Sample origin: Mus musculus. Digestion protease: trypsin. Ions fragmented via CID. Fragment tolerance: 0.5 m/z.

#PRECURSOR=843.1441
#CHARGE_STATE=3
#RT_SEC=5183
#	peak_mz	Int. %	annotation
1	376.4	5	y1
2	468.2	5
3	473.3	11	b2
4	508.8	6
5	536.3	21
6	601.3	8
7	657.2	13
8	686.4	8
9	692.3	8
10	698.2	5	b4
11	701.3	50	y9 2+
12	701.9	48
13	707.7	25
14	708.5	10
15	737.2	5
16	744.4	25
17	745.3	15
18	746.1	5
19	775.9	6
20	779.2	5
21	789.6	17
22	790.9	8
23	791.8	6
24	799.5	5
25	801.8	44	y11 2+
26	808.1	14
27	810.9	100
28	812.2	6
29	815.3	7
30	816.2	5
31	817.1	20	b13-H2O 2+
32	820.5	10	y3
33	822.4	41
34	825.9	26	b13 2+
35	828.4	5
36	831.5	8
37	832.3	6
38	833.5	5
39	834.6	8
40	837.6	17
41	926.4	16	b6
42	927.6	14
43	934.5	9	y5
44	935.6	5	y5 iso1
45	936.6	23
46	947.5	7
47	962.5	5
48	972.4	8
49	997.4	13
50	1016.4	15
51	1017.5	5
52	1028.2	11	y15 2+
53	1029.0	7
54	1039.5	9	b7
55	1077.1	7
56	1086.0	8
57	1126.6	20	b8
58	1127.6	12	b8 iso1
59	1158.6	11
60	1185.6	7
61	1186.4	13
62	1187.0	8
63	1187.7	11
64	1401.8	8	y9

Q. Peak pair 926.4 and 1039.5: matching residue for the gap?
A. The gap is 113.1, which matches leucine or isoleucine (L/I), residue mass 113.1.

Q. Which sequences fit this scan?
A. (+229.16)-ENPQLDISPPC(+57.02)LGGSK(+229.16)K(+229.16)
Probability correct: 99%